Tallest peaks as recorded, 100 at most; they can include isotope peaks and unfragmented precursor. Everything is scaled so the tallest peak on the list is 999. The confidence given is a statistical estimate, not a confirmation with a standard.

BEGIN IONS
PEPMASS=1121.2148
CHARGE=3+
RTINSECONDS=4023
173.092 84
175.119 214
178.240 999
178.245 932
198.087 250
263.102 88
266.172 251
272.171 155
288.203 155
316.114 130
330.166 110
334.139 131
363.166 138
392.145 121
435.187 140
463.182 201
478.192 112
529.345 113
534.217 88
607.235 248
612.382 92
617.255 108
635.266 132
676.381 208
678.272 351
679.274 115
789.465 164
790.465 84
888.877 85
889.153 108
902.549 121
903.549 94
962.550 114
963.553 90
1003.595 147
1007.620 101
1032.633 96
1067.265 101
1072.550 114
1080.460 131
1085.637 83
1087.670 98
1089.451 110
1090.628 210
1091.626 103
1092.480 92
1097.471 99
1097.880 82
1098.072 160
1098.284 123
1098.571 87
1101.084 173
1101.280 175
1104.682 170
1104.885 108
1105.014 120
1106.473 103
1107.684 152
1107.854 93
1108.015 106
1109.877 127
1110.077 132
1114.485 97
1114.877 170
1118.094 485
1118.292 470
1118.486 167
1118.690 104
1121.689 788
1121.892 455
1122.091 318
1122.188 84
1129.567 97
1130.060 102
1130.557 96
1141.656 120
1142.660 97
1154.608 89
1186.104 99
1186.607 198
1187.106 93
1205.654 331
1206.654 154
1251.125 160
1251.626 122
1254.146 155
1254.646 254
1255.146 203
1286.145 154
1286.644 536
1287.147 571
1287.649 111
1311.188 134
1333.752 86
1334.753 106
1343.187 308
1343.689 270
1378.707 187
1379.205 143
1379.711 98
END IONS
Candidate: (carb)-TAFDEAIAELDTLSEESYKDSTLIM(ox)QLLR (strong)
Mods: carbamylation on the N-terminus and oxidation on M25; Formula: C145H233N35O54S; Share of listed intensity explained: 33%; Bonds covered: 17 of 28; Source protein: 14-3-3 protein zeta/delta (YWHAZ, P63104); Observed mass: 3360.623 Da; Order not fixed by the main ion series: T1-F3, A8-E9, D11-Y18, Q26-L27
Labelled peaks:
- 175.119: y1
- 288.203: y2
- 529.345: y4
- 676.381: y5
- 789.465: y6
- 902.549: y7
- 1003.595: y8
- 1090.628: y9
- 1205.654: y10
- 1333.752: y11
- 1129.567: y19++
- 1186.104: y20++
- 1286.145: y22++
- 363.166: b3
- 478.192: b4
- 607.235: b5
- 678.272: b6
- 612.382: y5-CH4SO
- 1141.656: y10-CH4SO
- 1254.146: y22-CH4SO++
- 198.087: b2-H2O
- 316.114: int(DEA)
- 330.166: int(LDT)
- 334.139: int(AFD)
- 392.145: int(FDE)
- 463.182: int(AFDE)
- 679.274: b6 13C
- 790.465: y6 13C
- 903.549: y7 13C
- 1091.626: y9 13C
- 1130.060: y19++ 13C
- 1130.557: y19++ 13C2
- 1142.660: y10-CH4SO 13C
- 1186.607: y20++ 13C
- 1187.106: y20++ 13C2
- 1206.654: y10 13C
- 1254.646: y22-CH4SO++ 13C
- 1255.146: y22-CH4SO++ 13C2
- 1334.753: y11 13C

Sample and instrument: organism=Homo sapiens. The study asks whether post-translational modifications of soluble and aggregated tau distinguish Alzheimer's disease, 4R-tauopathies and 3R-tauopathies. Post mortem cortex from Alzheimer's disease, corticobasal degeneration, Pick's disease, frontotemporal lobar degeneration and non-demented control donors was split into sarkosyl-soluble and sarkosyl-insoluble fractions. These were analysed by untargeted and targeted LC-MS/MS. Experimental condition: material: post mortem brain cortex. Digestion enzyme: trypsin. Instrument = Orbitrap Fusion Lumos; fragmentation = HCD.